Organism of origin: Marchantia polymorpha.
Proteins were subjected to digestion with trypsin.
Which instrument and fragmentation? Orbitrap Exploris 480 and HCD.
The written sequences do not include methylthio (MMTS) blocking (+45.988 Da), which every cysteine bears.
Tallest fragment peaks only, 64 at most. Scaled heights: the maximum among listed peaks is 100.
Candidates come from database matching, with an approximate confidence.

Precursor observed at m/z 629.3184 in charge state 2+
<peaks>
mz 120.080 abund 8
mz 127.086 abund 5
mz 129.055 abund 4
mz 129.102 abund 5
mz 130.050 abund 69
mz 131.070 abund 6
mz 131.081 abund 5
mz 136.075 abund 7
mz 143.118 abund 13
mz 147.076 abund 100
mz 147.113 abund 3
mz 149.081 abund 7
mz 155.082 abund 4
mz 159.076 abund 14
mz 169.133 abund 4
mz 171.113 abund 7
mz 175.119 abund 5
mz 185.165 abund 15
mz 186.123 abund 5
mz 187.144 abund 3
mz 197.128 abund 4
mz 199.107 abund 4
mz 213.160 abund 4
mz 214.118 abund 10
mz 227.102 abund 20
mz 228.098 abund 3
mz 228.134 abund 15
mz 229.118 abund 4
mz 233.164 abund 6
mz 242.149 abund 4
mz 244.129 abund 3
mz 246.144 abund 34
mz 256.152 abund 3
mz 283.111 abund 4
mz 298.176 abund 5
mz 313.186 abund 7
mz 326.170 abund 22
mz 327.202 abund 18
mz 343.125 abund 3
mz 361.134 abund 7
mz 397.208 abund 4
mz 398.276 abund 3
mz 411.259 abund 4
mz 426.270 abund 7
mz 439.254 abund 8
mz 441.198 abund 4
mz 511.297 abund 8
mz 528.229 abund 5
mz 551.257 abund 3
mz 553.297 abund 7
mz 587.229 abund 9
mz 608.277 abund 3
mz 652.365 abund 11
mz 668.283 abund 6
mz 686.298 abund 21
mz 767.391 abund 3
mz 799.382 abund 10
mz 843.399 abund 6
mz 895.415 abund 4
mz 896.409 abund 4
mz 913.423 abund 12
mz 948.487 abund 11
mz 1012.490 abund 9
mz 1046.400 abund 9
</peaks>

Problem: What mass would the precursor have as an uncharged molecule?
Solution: A neutral mass of 1256.622 Da follows from (m/z − 1.00728) × 2.

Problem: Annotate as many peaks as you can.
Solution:
y1 147.076
y2 246.144
b2 159.076
b4 361.134
b6 587.229
b7 686.298
b8 799.382
b9 913.423
b10 1012.490
y1-NH3 130.050
y2-H2O 228.134
y2-NH3 229.118
y3-H2O 327.202
b3-H2O 228.098
b4-H2O 343.125
b7-H2O 668.283
b9-H2O 895.415
a2 131.081
int(VI-CO) 185.165
int(NV-CO) 186.123
int(PE-CO) 199.107
int(VI) 213.160
int(NV) 214.118
int(PE) 227.102
int(NVV) 313.186
int(PEV) 326.170
int(VINV) 426.270
int(PEVI) 439.254
int(DPEV) 441.198
int(PEVIN) 553.297
int(PEVINV) 652.365

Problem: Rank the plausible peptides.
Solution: ASSDPEVINVVQ, very high

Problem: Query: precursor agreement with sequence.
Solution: Error in ppm: -2.1 (calculated m/z 629.3197).

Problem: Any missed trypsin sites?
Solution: None.